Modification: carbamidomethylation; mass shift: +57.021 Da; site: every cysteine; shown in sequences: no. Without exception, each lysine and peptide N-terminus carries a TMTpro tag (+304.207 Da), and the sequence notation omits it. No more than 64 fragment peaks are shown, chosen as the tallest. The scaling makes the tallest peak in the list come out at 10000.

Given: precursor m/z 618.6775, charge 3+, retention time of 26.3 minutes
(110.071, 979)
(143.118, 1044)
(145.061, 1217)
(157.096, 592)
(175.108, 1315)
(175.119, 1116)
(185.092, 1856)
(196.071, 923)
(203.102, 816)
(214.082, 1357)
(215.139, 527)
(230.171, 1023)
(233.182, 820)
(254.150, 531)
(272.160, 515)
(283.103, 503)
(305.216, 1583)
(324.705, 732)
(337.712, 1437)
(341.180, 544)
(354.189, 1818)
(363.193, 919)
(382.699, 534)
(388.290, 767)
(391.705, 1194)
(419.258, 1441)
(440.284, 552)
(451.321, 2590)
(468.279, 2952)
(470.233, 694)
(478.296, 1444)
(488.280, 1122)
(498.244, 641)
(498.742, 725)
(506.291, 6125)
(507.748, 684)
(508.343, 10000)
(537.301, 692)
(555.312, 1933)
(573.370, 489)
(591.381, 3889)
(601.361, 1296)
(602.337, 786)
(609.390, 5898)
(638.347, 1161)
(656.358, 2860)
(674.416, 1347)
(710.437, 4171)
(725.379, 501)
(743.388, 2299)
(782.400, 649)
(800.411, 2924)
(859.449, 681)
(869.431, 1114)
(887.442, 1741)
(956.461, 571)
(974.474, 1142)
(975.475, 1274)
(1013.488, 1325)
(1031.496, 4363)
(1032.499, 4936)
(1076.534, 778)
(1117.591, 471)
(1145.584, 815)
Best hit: YSTSGSSGLTTGK
Assignment confidence: 99%
Modifications: only the fixed ones; Elemental formula: C67[13C]14H134N16[15N]4O28; Precursor mass error: +4.3 ppm; Share of listed intensity explained: 66%; Cleavages seen: 12 of 12; Taxon: Homo sapiens
Identified fragments: 508.343 [y2]; 609.390 [y3]; 1032.499 [b8 13C]; 1031.496 [b8]; 710.437 [y4]; 591.381 [y3-H2O]; 468.279 [b1]; 800.411 [b5]; 656.358 [b3]; 451.321 [y1]; 743.388 [b4]; 555.312 [b2]; 185.092 [internal TT-H2O]; 887.442 [b6]; 305.216 [tag ion]; 1013.488 [b8-H2O]; 175.108 [internal TT-CO]; 975.475 [b7 13C]; 145.061 [internal SG]; 638.347 [b3-H2O]; 974.474 [b7]; 869.431 [b6-H2O]; 203.102 [internal TT]; 537.301 [b2-H2O]; 859.449 [a6]; 782.400 [b5-H2O]; 956.461 [b7-H2O]; 440.284 [a1]; 254.150 [internal GLT-H2O]; 215.139 [internal LT]; 272.160 [internal GLT]; 725.379 [b4-H2O]

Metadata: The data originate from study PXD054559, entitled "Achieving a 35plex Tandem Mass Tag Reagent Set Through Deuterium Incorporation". Source species: Homo sapiens. Conditions of this sample: material: cells. Protease: trypsin. Fragmentation type: HCD.